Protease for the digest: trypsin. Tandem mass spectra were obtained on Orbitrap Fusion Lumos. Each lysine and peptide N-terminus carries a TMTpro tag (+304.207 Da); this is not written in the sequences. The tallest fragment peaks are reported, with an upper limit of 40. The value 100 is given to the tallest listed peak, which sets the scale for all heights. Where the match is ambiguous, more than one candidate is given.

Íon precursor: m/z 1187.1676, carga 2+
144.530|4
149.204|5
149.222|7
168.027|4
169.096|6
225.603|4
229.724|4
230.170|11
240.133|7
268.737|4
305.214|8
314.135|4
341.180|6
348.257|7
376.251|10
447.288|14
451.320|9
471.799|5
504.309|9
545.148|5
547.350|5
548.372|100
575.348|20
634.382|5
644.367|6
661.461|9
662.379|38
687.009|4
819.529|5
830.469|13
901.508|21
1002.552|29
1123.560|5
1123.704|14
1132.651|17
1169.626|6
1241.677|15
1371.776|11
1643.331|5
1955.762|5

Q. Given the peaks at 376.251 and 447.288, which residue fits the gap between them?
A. The spacing comes out at 71.037. That corresponds to alanine (A), residue mass 71.037.

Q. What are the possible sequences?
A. AAGASPAATPAAPESGTIPK, firm

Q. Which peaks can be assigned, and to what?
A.
169.10  int PA
240.13  int PAA
305.21  tag ion
314.14  int PES
341.18  int PAAT
348.26  a1
376.25  b1
447.29  b2
451.32  y1
504.31  b3
547.35  a4
548.37  y2
575.35  b4
634.38  a5
644.37  b5-H2O
661.46  y3
662.38  b5
819.53  y5
830.47  b7
901.51  b8
1002.55  b9
1132.65  y8
1241.68  b12
1371.78  y11

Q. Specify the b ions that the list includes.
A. b1, b2, b3, b4, b5, b7, b8, b9 and b12.

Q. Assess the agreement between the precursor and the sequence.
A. m/z (calc) = 1187.1671; error = +0.4 ppm.

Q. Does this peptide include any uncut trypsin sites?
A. No missed cleavages.